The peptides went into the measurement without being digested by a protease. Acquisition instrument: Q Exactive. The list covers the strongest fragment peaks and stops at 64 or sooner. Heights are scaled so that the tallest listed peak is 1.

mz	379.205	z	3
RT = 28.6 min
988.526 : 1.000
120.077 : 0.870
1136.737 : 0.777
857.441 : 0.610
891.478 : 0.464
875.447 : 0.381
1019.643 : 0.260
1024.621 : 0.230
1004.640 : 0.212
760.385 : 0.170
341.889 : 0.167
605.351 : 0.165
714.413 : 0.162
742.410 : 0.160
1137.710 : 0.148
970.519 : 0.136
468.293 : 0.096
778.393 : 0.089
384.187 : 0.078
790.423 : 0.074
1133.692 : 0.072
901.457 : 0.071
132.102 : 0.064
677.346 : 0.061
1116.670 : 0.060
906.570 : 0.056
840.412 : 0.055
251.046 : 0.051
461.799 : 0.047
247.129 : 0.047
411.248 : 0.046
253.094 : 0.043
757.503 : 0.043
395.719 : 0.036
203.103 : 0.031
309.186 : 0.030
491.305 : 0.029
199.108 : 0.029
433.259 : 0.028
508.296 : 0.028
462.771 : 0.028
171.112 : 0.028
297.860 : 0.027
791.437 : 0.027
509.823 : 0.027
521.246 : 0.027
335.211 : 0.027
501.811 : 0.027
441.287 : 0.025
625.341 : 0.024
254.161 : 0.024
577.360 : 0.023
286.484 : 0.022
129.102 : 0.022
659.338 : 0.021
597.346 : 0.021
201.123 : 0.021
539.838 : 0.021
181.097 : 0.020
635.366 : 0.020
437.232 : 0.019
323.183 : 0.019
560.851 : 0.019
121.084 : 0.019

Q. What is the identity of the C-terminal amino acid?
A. Leucine or isoleucine, i.e. L/I.

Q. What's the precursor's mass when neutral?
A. By the relation M = (m/z − 1.00728) × 3, M is 1134.593 Da.

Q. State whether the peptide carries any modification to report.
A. No modifications to list.

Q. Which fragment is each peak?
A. 132.10 [y_1] | 247.13 [y_2] | 384.19 [y_3] | 395.72 [y_6^2] | 468.29 [internal PTLR] | 508.30 [internal TLRH] | 521.25 [y_4] | 597.35 [b_5-H2O] | 605.35 [internal PTLRH] | 659.34 [y_5-H2O] | 677.35 [y_5] | 742.41 [internal PTLRHH] | 790.42 [y_6] | 891.48 [y_7] | 970.52 [y_8-H2O] | 988.53 [y_8]

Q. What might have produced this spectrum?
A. FPTLRHHDL, 99%